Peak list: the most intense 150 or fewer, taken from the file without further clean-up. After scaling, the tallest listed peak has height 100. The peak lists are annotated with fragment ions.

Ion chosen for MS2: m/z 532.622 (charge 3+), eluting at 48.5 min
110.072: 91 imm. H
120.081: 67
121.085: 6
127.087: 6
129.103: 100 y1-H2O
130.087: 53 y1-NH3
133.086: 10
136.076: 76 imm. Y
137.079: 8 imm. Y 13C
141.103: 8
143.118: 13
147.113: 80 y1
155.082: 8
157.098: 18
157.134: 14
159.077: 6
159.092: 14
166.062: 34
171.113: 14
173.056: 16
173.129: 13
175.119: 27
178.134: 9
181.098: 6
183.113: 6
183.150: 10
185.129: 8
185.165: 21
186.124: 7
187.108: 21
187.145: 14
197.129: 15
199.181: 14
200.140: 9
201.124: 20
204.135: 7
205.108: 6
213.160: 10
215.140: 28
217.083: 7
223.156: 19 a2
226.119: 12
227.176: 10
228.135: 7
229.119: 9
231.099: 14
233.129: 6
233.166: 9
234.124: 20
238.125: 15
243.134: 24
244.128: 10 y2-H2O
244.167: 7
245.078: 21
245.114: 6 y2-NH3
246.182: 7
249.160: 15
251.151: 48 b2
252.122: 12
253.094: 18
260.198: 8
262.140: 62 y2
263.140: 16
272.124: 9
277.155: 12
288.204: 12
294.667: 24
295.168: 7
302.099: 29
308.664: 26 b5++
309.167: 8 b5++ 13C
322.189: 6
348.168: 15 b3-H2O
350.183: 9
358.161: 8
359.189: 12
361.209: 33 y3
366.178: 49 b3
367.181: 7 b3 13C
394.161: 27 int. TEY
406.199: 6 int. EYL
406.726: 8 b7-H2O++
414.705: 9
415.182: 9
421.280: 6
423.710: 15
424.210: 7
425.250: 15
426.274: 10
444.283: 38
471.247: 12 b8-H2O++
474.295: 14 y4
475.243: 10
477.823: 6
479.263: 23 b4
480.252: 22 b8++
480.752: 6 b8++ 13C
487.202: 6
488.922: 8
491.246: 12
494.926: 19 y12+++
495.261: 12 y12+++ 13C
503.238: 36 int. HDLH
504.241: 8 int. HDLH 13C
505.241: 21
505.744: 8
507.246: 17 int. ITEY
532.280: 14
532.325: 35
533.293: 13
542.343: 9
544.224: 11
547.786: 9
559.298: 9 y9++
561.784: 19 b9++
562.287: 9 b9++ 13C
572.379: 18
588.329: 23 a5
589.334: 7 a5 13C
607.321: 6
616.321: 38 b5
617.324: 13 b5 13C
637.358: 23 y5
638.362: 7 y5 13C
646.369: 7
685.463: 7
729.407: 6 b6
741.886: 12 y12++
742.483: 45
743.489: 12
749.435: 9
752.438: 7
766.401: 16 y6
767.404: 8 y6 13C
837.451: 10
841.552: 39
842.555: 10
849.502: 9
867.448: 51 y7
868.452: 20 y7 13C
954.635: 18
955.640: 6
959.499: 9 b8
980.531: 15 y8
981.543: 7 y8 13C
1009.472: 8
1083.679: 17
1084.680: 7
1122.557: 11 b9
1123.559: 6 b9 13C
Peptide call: IHDLHITEYLVDK
Posterior probability: 0.99
Modified residues: none; Calculated monoisotopic mass: 1594.8355 Da; Intensity explained: 47%; Bond coverage: 12 of 12; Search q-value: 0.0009; Measured neutral mass: 1594.844 Da; Residues whose order the peaks leave open: none

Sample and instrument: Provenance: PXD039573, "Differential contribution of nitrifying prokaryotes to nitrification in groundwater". Groundwater filtered on 0.2 µm filters; phenol-chloroform protein extraction, SDS-PAGE, in-gel trypsin digestion; nanoLC-MS/MS on Q Exactive HF with TriVersa NanoMate chip coupling; search against metagenome-assembled genome proteins. Sample details: material: groundwater filter biomass (0.2 µm); setting: karstic carbonate rock aquifer groundwater; extract: phenol-chloroform protein extract, in-gel tryptic digest. Cleaved with trypsin. Instrument: Q Exactive HF (fragmentation by HCD).